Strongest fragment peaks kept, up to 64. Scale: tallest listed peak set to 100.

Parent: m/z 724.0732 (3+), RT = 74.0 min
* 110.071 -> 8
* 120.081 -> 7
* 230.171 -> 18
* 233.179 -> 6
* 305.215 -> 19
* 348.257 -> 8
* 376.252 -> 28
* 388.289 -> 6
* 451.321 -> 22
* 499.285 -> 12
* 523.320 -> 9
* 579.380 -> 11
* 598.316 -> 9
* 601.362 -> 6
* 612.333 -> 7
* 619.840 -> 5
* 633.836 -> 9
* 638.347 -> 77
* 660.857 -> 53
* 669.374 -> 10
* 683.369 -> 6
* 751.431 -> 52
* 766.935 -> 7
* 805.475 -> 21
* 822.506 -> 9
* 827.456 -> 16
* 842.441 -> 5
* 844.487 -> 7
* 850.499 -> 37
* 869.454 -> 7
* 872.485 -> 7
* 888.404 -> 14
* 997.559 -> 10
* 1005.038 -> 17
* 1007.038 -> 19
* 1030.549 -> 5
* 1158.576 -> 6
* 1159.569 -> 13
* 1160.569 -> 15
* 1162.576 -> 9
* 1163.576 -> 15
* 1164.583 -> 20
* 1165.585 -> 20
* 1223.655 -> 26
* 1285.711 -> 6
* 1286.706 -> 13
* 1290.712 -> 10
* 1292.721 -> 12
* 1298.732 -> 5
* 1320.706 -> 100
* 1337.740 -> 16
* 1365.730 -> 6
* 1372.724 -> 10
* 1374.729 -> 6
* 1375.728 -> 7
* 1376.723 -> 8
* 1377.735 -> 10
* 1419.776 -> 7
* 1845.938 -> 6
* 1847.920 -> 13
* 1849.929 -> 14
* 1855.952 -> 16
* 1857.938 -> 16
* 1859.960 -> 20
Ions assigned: none
Peptide matches: unassigned
Neutral mass: 2169.198 Da

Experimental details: Biological source: Homo sapiens. The sample: material: cells. The peptides result from digestion with trypsin. Fragmentation | HCD.